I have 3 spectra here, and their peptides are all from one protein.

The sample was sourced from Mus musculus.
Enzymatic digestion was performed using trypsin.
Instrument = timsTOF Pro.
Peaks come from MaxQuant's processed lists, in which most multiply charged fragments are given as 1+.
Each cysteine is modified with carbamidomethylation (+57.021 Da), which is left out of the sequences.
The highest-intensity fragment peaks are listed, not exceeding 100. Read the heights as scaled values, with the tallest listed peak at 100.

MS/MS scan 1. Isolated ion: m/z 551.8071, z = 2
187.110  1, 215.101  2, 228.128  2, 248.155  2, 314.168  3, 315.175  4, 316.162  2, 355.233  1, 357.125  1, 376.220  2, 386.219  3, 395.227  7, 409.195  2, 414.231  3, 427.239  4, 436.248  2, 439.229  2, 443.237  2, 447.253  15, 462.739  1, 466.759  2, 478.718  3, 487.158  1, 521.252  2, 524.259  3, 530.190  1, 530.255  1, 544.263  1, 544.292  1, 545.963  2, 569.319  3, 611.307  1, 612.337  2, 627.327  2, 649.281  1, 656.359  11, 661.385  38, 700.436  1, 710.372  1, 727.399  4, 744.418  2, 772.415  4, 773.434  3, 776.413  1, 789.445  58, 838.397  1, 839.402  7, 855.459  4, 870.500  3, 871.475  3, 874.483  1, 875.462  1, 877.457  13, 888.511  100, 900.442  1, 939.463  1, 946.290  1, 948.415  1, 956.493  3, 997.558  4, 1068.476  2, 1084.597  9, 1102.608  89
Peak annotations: y7+ at 888.511; prec+ at 1102.608; y6+ at 789.445; y5+ at 661.385; y4+ at 447.253; b5+ at 656.359; y6++ at 395.227; b7+ at 855.459; y6-NH3+ at 772.415; b6+ at 727.399; b8+ at 956.493; b3+ at 314.168; y7-H2O+ at 870.500; y6-H2O++ at 386.219; int. QK[hydroxyisobutyryl]A at 414.231; y7-NH3+ at 871.475; y3+ at 376.220; b2+ at 215.101; y7-NH3++ at 436.248; b6-NH3+ at 710.372; a2+ at 187.110; b8-NH3+ at 939.463
First choice: DVVQK[hydroxyisobutyryl]AQTK - 0.90

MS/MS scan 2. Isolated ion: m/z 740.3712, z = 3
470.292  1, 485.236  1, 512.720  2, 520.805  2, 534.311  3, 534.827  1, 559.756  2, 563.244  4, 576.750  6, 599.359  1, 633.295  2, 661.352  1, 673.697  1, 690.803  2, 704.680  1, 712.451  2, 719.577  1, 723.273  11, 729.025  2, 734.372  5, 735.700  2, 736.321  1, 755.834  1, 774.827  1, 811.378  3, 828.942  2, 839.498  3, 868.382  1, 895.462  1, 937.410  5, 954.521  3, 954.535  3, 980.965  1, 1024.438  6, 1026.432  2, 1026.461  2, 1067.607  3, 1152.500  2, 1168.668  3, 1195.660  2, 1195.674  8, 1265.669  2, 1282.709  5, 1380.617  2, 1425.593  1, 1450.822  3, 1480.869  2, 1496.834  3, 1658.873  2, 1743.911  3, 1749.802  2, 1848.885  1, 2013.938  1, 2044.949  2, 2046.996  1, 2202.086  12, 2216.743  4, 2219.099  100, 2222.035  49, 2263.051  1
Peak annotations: prec+ at 2219.099; y6+ at 723.273; b10+ at 1195.674; y9++ at 576.750; y8+ at 1024.438; prec-H2O+++ at 734.372; y7+ at 937.410; b11+ at 1282.709; y5+ at 563.244; b9++ at 534.311; b9+ at 1067.607; b12+ at 1496.834; b8+ at 954.521; b7+ at 839.498; y13++ at 811.378; b14+ at 1743.911; b13++ at 828.942; y14+ at 1749.802; y9+ at 1152.500; y10++ at 633.295; y11++ at 690.803; b17+ at 2044.949; y8++ at 512.720; b11-NH3+ at 1265.669; y11+ at 1380.617; y15+ at 1848.885; y16-NH3++ at 980.965; int. QLQD at 485.236; b4+ at 470.292
First choice: KLEVQLQDLQSK[hydroxyisobutyryl]CSDGER - 0.90

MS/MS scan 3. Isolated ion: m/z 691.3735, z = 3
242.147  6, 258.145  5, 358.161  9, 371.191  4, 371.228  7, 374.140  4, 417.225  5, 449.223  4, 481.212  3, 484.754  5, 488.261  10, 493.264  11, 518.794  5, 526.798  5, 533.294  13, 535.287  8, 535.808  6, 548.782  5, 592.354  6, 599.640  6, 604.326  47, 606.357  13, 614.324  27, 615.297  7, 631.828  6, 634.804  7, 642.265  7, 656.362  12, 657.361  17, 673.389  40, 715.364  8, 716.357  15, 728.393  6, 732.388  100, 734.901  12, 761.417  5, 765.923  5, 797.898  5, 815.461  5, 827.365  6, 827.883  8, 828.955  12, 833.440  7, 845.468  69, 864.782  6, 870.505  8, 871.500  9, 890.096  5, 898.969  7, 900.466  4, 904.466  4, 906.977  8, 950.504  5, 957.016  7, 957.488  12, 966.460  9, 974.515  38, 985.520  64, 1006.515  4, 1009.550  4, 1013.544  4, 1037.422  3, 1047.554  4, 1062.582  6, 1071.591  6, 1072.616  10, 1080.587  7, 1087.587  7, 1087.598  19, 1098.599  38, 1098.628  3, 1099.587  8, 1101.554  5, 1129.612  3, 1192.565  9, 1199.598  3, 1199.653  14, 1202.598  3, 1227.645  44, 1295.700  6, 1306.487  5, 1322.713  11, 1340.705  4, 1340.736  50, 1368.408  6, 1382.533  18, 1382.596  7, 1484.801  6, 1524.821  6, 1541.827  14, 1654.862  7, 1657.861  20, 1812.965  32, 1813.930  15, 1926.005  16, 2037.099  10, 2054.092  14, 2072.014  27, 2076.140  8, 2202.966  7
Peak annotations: y7+ at 732.388; y8+ at 845.468; b8+ at 985.520; b11+ at 1340.736; y6+ at 604.326; b10+ at 1227.645; b9+ at 1098.599; y9+ at 974.515; b10++ at 614.324; y10+ at 1087.598; b17+ at 1926.005; y16-NH3+ at 1813.930; a10+ at 1199.653; y5+ at 533.294; b12++ at 734.901; y9-NH3+ at 957.488; b6+ at 656.362; b11-H2O+ at 1322.713; b8++ at 493.264; int. DLE at 358.161; b7+ M+1 at 871.500; b16++ at 906.977; y7-NH3+ at 715.364; b7+ at 870.505; b14+ at 1654.862; b3+ at 371.228; b9-H2O+ at 1080.587; b8-NH3++ at 484.754; b13-H2O++ at 761.417; y5-H2O++ at 258.145; int. ELQ at 371.191
First choice: KLEGDLK[hydroxyisobutyryl]DLELQADSAIK - 0.90

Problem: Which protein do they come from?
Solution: Myosin-11 (Myh11, O08638).